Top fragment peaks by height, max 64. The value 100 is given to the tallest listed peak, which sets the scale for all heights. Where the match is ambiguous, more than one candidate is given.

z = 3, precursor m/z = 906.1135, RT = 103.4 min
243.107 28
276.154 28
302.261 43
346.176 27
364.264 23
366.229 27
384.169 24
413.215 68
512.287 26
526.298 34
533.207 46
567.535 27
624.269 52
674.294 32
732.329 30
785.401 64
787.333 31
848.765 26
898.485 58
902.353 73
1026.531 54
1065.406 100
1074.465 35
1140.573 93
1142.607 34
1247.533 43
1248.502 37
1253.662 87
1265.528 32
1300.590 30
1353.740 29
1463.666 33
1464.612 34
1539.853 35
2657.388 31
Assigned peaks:
1065.406	b8
1140.573	y9
1253.662	y10
902.353	b7
413.215	y3
785.401	y6
898.485	y7
1026.531	y8
624.269	b10-H2O(2+)
533.207	b8(2+)
1247.533	b10-H2O
1248.502	b10-NH3
526.298	y4
1463.666	b12
1265.528	b10
674.294	b11-NH3(2+)
787.333	b6
1300.590	b11-CH4SO
732.329	b12(2+)
276.154	y2
243.107	int(NQ)
Shortlist:
1) [+26.0157]-RM[+15.9949]PC[+57.0215]AEDYLSVVLNQLC[+57.0215]VLHEK: 65%

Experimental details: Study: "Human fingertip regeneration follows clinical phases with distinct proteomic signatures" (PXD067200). The sample is from Homo sapiens. Experimental condition: material: wound fluid; clinical group: fingertip amputation wound; treatment: silicone finger cap. The peptides result from digestion with trypsin. Measured on Q Exactive HF.